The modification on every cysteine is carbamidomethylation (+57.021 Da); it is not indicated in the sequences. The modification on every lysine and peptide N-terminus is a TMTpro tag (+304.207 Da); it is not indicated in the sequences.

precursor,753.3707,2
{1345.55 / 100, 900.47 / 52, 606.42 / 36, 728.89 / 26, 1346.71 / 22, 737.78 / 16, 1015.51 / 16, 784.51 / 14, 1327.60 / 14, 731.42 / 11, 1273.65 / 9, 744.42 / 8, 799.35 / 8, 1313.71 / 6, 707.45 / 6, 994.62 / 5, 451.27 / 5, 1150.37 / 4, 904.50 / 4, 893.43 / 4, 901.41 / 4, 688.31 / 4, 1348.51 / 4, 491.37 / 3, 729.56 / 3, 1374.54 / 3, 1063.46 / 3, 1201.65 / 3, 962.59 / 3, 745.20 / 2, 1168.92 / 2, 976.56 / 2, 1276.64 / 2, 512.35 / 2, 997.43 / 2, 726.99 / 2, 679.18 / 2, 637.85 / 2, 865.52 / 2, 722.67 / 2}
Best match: WDTWTSSYR 0.99
Modified residues: only the fixed ones; Molecular formula: C63[13C]7H97N15[15N]2O20; Calculated mass: 1504.7271 Da; Precursor error: -0.2 ppm; Share of listed intensity explained: 37%; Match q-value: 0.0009; Source protein: Beta-crystallin B1 (Crybb1, Q9WVJ5); Residues: 122-130; Protein's organism: Mus musculus; Neutral mass: 1504.727 Da; Order not shown by the fragments: S6-R9
Peak annotations: b_1 = 491.37, y_4 = 512.35, b_2 = 606.42, b_3 = 707.45, parent-H2O++ = 744.42, y_6 = 799.35, a_4 = 865.52, b_4 = 893.43, y_7 = 900.47, y_7 M+1 = 901.41, b_5-H2O = 976.56, b_5 = 994.62, y_8-H2O = 997.43, y_8 = 1015.51, b_8-H2O = 1313.71

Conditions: Species of origin: Mus musculus. Protease: trypsin. Mass spectrometer Orbitrap Eclipse, fragmentation CID. Fragments were measured at unit resolution, so match them within 0.5 m/z.